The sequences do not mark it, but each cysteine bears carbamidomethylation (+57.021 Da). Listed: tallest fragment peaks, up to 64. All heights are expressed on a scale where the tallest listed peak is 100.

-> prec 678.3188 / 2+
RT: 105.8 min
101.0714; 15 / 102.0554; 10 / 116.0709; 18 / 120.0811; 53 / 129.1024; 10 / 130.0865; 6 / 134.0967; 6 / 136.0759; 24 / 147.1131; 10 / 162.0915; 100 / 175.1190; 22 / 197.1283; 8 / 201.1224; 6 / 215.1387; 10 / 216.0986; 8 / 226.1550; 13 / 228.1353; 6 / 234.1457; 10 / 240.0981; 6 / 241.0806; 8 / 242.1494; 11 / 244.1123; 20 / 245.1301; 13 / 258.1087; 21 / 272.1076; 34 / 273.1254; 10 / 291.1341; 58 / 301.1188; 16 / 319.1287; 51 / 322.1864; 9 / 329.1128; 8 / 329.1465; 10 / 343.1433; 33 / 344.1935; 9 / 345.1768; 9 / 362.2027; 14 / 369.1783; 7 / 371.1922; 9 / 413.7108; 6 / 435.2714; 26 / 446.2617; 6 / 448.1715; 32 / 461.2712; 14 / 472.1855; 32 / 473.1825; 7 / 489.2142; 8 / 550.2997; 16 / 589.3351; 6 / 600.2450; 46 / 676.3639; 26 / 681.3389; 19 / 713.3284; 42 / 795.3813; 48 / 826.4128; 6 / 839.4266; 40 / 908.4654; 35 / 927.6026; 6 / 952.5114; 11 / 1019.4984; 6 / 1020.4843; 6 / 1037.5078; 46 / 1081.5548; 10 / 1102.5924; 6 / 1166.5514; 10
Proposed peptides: {"[Acetyl]-FEELNMDLFR": 0.75}
Measured neutral mass: 1354.623 Da
What each peak is:
101.0714; 15 [?] / 102.0554; 10 [imm. E] / 116.0709; 18 [?] / 120.0811; 53 [imm. F] / 129.1024; 10 [?] / 130.0865; 6 [?] / 134.0967; 6 [?] / 136.0759; 24 [?] / 147.1131; 10 [?] / 162.0915; 100 [a1] / 175.1190; 22 [y1] / 197.1283; 8 [?] / 201.1224; 6 [?] / 215.1387; 10 [?] / 216.0986; 8 [?] / 226.1550; 13 [?] / 228.1353; 6 [int LN] / 234.1457; 10 [?] / 240.0981; 6 [?] / 241.0806; 8 [?] / 242.1494; 11 [?] / 244.1123; 20 [?] / 245.1301; 13 [?] / 258.1087; 21 [?] / 272.1076; 34 [?] / 273.1254; 10 [?] / 291.1341; 58 [a2] / 301.1188; 16 [b2-H2O] / 319.1287; 51 [b2] / 322.1864; 9 [y2] / 329.1128; 8 [?] / 329.1465; 10 [?] / 343.1433; 33 [?] / 344.1935; 9 [?] / 345.1768; 9 [?] / 362.2027; 14 [?] / 369.1783; 7 [?] / 371.1922; 9 [?] / 413.7108; 6 [?] / 435.2714; 26 [y3] / 446.2617; 6 [?] / 448.1715; 32 [b3] / 461.2712; 14 [?] / 472.1855; 32 [?] / 473.1825; 7 [?] / 489.2142; 8 [?] / 550.2997; 16 [y4] / 589.3351; 6 [?] / 600.2450; 46 [?] / 676.3639; 26 [?] / 681.3389; 19 [y5] / 713.3284; 42 [?] / 795.3813; 48 [y6] / 826.4128; 6 [?] / 839.4266; 40 [?] / 908.4654; 35 [y7] / 927.6026; 6 [?] / 952.5114; 11 [?] / 1019.4984; 6 [y8-H2O] / 1020.4843; 6 [y8-NH3] / 1037.5078; 46 [y8] / 1081.5548; 10 [?] / 1102.5924; 6 [?] / 1166.5514; 10 [y9]

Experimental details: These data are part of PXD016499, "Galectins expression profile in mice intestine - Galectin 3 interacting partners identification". The biological material was derived from Mus musculus. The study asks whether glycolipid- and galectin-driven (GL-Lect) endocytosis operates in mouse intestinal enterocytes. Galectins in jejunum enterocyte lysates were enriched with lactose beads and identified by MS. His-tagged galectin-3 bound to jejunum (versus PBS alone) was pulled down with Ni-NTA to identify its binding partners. Experimental condition: strain: C57BL/6; material: jejunum enterocytes. Digest: trypsin. The peptide ions were fragmented by HCD.